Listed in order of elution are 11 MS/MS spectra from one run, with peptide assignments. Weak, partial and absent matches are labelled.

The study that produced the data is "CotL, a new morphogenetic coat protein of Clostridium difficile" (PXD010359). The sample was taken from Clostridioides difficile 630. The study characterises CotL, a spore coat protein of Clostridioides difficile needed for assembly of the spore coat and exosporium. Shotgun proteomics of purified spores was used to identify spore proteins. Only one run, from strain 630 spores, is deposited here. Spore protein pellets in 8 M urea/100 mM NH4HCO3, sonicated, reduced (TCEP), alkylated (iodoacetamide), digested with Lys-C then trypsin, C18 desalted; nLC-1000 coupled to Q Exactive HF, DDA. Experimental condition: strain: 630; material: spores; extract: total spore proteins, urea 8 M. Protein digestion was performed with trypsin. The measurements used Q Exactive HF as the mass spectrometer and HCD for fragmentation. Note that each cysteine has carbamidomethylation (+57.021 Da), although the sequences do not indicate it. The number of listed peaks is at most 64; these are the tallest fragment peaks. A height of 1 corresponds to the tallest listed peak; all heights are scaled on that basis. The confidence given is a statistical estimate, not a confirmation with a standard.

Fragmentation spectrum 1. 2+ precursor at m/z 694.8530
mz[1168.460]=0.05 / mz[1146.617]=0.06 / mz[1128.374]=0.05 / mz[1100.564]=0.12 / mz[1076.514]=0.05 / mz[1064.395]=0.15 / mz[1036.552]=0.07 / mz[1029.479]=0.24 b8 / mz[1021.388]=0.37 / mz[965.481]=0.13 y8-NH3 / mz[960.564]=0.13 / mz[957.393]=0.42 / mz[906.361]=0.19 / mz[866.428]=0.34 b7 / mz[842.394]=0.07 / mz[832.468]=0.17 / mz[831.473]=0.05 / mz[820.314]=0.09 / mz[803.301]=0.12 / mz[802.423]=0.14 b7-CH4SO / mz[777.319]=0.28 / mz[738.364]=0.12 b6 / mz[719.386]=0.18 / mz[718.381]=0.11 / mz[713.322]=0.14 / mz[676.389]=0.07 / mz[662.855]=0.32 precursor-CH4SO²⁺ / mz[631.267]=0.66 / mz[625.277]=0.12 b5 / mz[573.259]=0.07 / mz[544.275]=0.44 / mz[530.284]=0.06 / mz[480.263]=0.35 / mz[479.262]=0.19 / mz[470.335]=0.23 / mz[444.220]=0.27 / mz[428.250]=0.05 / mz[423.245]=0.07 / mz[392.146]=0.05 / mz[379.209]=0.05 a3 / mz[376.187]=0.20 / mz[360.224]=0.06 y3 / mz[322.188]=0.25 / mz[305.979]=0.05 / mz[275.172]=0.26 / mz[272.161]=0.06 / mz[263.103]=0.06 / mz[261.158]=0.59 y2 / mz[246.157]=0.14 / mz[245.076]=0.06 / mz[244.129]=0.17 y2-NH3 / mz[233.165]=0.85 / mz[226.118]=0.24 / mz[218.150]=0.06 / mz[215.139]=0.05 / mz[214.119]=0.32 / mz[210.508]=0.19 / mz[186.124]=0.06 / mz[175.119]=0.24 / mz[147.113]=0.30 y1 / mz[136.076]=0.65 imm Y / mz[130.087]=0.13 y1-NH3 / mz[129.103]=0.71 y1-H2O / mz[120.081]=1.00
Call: RSYM(ox)ALQYVNK
Match probability: 0.90
Runners-up: none close
Molecular formula: C61H97N17O18S
Cleavages seen: 6 of 10
Stretches of unproven order: R1-A5

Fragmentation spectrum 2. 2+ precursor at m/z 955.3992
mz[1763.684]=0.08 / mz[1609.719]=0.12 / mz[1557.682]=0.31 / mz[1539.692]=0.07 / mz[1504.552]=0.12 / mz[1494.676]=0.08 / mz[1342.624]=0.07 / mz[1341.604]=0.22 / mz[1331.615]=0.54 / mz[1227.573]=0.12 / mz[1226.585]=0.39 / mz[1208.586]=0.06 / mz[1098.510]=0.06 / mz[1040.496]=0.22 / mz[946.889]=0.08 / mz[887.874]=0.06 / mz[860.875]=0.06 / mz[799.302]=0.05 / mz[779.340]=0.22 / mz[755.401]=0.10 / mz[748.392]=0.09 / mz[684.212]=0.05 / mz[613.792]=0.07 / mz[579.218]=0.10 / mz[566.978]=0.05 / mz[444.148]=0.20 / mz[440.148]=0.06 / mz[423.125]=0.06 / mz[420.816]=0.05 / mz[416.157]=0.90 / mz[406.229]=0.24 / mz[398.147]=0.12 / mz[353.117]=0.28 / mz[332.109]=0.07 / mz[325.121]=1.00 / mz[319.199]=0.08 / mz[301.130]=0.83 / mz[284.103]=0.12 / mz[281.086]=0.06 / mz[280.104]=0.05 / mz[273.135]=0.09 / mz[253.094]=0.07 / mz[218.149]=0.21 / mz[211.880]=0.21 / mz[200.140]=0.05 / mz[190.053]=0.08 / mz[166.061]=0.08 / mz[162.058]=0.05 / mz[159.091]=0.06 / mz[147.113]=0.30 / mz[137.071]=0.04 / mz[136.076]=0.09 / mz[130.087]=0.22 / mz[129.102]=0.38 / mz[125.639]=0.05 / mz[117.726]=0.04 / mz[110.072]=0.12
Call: not identified

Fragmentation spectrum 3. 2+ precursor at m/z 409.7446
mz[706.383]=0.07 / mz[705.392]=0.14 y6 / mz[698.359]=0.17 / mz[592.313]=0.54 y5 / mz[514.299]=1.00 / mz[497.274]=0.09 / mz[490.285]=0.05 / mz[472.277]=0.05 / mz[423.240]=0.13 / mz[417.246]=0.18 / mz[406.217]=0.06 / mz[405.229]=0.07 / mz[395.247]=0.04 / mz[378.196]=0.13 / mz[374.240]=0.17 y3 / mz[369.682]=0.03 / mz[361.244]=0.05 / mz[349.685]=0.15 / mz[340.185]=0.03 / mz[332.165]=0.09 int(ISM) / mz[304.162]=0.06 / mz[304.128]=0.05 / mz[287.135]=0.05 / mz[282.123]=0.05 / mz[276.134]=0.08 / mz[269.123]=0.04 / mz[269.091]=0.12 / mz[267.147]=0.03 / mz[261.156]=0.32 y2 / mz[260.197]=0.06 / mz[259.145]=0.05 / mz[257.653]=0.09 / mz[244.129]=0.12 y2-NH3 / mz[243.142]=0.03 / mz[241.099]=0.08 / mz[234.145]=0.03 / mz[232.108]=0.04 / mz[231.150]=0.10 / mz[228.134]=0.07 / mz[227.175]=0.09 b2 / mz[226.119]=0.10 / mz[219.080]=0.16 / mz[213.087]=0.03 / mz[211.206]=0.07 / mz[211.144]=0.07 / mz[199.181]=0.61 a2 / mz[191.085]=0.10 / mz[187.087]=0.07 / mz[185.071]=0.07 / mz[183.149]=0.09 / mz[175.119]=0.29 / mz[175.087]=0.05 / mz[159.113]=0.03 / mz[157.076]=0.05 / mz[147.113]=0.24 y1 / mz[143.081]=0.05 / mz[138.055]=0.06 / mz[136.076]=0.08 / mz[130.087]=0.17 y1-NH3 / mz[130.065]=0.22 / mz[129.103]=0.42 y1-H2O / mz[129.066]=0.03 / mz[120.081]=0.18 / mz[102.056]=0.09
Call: IISMLNK
Match probability: 0.85
Runners-up: something else (prob. 0.15)
Molecular formula: C36H67N9O10S
Cleavages seen: 5 of 6
Stretches of unproven order: S3-M4

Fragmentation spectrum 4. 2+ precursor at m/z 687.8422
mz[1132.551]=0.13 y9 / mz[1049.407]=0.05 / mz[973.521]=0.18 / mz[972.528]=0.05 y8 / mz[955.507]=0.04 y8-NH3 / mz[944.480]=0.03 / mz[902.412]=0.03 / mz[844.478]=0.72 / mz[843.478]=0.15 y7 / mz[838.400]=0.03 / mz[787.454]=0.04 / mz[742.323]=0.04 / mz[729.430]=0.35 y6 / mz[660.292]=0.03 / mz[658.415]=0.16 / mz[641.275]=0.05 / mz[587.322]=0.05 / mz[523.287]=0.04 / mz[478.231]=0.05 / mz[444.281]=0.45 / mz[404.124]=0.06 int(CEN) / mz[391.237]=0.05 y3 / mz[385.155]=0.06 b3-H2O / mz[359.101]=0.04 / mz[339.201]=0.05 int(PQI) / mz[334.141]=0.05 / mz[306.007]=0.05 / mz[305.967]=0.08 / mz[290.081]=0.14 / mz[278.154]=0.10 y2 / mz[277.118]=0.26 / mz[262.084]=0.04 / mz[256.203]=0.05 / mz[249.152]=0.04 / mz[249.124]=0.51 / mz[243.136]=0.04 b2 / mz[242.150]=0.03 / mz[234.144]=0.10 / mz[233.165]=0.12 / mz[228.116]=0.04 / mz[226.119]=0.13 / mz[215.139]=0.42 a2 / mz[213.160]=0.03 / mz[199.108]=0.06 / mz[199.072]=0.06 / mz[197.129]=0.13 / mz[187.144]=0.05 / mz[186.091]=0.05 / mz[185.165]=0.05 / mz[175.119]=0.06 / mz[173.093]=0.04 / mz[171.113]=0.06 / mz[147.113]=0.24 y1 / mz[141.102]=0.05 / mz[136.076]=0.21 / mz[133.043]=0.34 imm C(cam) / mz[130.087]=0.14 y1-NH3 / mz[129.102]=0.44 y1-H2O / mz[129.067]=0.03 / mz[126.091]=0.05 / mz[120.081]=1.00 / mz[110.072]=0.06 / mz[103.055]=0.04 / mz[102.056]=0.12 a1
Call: EICENPQILMK
Match probability: 0.95
Runners-up: none close
Molecular formula: C58H99N15O19S2
Cleavages seen: 7 of 10
Stretches of unproven order: E1-I2, P6-I8

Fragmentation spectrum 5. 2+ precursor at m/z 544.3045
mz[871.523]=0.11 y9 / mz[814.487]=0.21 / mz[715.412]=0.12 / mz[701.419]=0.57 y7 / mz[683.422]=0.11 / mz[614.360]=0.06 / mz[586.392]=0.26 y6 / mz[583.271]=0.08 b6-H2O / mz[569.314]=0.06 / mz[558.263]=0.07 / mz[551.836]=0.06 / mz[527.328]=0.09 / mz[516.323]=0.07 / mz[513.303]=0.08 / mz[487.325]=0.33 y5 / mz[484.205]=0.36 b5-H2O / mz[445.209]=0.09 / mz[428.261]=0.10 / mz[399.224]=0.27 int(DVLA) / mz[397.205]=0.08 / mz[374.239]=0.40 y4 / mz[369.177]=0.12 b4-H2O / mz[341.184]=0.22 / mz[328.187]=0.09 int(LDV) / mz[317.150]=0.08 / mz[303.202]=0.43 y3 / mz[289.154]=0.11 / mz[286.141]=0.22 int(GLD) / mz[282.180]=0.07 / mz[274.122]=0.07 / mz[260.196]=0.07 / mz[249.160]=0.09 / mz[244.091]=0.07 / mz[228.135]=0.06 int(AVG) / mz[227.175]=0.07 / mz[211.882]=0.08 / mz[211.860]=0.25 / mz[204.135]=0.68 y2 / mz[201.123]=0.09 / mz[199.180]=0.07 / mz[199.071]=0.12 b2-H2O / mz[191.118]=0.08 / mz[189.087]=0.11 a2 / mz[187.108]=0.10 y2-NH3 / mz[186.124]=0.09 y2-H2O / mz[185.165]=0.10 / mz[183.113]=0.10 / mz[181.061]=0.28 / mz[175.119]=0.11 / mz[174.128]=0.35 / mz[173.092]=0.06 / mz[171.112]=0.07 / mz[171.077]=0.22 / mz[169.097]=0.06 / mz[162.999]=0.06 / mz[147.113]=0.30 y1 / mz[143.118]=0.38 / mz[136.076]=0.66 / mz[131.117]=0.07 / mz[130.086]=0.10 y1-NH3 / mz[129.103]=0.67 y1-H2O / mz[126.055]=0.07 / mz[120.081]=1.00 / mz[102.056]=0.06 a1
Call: ESGLDVLAVGK
Match probability: 0.99
Runners-up: none close
Molecular formula: C47H82N12O17
Cleavages seen: 8 of 10
Stretches of unproven order: E1-S2, G3-L4

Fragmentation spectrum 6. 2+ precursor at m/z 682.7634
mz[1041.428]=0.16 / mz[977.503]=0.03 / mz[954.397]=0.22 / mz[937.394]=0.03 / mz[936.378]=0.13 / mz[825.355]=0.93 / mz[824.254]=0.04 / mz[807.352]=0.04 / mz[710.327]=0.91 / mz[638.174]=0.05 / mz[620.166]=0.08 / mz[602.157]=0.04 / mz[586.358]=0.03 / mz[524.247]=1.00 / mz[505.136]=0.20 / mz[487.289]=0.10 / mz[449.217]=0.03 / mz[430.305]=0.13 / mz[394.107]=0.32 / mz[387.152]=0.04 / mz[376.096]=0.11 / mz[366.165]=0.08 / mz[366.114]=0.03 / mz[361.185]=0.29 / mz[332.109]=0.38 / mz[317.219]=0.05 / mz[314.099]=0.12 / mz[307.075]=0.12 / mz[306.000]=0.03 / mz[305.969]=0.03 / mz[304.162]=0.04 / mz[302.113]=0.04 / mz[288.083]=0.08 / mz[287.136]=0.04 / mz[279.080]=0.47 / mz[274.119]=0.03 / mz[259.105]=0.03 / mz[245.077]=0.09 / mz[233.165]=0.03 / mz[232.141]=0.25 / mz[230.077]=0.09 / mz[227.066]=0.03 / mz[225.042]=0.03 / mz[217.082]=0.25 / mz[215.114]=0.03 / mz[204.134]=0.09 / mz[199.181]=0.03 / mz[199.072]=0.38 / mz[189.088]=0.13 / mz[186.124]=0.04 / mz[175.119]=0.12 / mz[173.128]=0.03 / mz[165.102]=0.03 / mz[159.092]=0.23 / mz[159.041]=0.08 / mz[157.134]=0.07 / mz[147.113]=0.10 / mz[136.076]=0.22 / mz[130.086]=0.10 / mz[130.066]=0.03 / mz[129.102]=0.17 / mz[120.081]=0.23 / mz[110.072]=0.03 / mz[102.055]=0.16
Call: unidentified

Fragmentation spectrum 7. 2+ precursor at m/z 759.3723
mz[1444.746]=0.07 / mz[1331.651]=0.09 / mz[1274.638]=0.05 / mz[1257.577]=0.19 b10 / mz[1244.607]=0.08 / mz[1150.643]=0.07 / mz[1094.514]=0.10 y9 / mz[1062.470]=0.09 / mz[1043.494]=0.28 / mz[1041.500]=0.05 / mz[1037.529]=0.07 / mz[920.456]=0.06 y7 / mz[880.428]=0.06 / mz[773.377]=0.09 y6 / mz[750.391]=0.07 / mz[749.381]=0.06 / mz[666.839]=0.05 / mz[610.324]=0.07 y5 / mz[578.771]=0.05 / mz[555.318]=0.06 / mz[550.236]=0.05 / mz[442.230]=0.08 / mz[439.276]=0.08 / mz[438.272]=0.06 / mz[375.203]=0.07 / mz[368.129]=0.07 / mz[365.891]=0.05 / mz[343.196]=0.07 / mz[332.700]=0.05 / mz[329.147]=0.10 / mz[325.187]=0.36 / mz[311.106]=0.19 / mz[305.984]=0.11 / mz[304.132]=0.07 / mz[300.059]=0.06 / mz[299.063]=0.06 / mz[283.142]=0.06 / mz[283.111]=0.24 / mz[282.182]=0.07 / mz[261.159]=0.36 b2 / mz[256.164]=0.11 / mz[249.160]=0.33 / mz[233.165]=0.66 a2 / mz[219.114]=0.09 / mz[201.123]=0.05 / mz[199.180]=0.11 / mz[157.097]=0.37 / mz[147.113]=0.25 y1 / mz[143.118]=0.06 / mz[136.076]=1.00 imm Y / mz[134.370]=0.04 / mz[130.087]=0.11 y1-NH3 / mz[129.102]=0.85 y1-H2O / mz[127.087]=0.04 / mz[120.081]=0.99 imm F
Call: FLYSSFYTFTNK
Match probability: 0.85
Runners-up: something else (prob. 0.15)
Molecular formula: C75H100N14O20
Cleavages seen: 7 of 11
Stretches of unproven order: F1-L2, T8-T10

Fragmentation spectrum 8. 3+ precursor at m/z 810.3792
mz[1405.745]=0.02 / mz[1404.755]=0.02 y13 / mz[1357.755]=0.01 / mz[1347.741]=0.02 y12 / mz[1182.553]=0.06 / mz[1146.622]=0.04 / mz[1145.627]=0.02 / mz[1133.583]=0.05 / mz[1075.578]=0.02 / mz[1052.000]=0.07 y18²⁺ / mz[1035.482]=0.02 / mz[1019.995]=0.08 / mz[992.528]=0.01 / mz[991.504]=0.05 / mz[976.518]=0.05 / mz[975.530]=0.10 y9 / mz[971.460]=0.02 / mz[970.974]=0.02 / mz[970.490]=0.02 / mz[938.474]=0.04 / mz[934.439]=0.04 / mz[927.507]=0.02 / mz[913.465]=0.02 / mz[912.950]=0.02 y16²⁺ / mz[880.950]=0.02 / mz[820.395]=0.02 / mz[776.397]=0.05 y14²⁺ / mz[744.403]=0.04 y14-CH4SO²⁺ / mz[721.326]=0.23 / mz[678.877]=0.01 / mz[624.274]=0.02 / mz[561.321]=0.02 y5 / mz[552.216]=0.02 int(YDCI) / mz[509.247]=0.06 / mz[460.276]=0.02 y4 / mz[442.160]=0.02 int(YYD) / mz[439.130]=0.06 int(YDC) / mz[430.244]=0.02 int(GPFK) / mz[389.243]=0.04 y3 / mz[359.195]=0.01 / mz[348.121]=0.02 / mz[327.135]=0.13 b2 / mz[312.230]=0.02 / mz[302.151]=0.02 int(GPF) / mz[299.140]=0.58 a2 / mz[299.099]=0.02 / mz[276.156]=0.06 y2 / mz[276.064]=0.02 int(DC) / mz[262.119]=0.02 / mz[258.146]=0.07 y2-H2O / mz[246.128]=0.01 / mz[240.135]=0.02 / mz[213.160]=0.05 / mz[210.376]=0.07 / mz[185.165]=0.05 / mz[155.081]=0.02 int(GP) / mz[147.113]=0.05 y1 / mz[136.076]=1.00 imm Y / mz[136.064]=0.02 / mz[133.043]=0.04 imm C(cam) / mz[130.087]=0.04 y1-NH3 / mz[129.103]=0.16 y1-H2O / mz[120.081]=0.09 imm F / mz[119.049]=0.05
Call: YYYDCIM(ox)GPFKPSMVTAIEK
Match probability: 0.98
Runners-up: none close
Molecular formula: C111H165N23O32S3
Cleavages seen: 11 of 19
Stretches of unproven order: Y3-D4, C5-I6, P9-K11, P12-V15

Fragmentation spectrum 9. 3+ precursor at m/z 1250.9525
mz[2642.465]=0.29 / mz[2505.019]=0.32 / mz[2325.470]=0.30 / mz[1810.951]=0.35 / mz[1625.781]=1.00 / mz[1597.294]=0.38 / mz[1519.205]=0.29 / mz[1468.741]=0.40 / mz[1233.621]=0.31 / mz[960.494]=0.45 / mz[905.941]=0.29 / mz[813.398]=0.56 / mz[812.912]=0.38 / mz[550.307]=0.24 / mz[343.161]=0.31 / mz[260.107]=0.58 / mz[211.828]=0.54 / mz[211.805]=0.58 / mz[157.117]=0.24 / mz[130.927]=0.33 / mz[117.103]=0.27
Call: unknown

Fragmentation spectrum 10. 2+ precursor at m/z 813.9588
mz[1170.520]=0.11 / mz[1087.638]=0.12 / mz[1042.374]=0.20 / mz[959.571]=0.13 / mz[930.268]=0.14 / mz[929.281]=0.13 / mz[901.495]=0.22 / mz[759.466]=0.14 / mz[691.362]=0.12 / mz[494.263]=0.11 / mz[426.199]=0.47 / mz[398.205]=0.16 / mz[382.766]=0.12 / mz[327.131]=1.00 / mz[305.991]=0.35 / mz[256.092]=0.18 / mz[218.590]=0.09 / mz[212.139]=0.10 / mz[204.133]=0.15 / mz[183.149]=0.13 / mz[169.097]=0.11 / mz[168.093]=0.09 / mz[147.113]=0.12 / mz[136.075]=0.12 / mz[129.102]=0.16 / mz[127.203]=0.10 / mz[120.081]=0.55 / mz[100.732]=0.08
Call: no peptide assigned

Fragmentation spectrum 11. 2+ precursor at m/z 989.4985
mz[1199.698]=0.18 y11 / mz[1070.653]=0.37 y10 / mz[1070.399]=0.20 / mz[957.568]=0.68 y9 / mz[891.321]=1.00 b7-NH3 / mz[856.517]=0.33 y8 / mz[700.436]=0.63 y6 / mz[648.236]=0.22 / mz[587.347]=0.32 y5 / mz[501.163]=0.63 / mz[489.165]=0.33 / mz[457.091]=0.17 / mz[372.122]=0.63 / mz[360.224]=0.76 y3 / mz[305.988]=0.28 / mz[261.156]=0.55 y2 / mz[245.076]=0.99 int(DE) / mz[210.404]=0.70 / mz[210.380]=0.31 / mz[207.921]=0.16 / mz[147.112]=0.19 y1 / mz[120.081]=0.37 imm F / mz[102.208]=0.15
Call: CLDEFNELTGVLNIVNK
Match probability: 0.99
Runners-up: none close
Molecular formula: C86H140N22O29S
Cleavages seen: 9 of 16
Stretches of unproven order: C1-N6, G10-V11, N13-I14